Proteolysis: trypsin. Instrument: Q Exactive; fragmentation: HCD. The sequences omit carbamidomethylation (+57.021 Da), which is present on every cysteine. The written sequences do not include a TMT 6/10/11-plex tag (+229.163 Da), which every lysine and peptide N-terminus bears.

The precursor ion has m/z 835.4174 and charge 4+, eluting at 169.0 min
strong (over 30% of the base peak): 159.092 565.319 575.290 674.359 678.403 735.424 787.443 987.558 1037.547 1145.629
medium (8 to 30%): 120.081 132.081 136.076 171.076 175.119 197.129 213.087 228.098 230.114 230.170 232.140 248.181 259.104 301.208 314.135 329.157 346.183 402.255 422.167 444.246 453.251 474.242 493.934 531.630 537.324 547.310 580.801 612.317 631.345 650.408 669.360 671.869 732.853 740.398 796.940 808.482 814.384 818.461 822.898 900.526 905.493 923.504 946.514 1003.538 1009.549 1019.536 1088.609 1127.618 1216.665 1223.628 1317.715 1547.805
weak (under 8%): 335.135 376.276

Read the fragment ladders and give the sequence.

In neutral form, the 4+ precursor at m/z 835.4174 has a mass of 3337.640 Da.

y ions in order from the C-terminus, measured from water plus a proton (19.018):
y1 175.119: +156.101 = R
y2 232.140: +57.021 = G
y3 346.183: +114.043 = N
y4 474.242: +128.059 = Q
y5 575.290: +101.048 = T
y6 674.359: +99.069 = V
y7 787.443: +113.084 = L/I
y8 900.526: +113.083 = L/I
y9 987.558: +87.032 = S
y10 1088.609: +101.051 = T
y11 1145.629: +57.020 = G
y12 1216.665: +71.036 = A
y13 1317.715: +101.050 = T
y15 1547.805: +230.090 = a gap, perhaps E + T, or M + V
Last y ion to MH+: 1790.84 = residues left unassigned

b ladder, starting at 1.007 for a proton, read from the N-terminus:
b1 301.208: +300.201 = A with the terminal +229.16
b2 402.255: +101.047 = T
b3 565.319: +163.064 = Y
b4 678.403: +113.084 = L/I
b5 735.424: +57.021 = G
b7 923.504: +188.080 = a gap, perhaps G + M, or S + T
b8 1037.547: +114.043 = N
b9 1223.628: +186.081 = W

Joining the ladders at b 1223.628 and y 1547.805: 568.22 = residues left unassigned

Reading, N- to C-terminus: ATYLG<188.080>NW<568.22><230.090>TAGTSLLVTQNGR (unresolved stretches are given as masses). L = Leu or Ile.

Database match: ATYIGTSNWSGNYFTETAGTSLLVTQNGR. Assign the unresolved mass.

TS accounts for the 188.080 gap (calc. 188.080).
SGNYF accounts for the 568.22 gap (calc. 568.228).
TE accounts for the 230.090 gap (calc. 230.090).
Its calculated mass is 3337.642 Da, and the precursor gives 3337.640.

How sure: 99%
Peak assignments: 175.119 y1 +R, 232.140 y2 +G, 346.183 y3 +N, 474.242 y4 +Q, 575.290 y5 +T, 674.359 y6 +V, 787.443 y7 +L, 900.526 y8 +L, 987.558 y9 +S, 1088.609 y10 +T, 1145.629 y11 +G, 1216.665 y12 +A, 1317.715 y13 +T, 1547.805 y15 +TE, 301.208 b1 +A, 402.255 b2 +T, 565.319 b3 +Y, 678.403 b4 +I, 735.424 b5 +G, 923.504 b7 +TS, 1037.547 b8 +N, 1223.628 b9 +W, 329.157 y3-NH3, 1127.618 y11-H2O, 547.310 b3-H2O, 818.461 b6-H2O, 905.493 b7-H2O, 1019.536 b8-H2O, 537.324 a3, 650.408 a4, 1009.549 a8, 230.114 int(TQ), 259.104 int(SGN), 335.135 int(GNY), 422.167 int(SGNY), 120.081 imm F, 136.076 imm Y, 159.092 imm W, 230.170 cleaved tag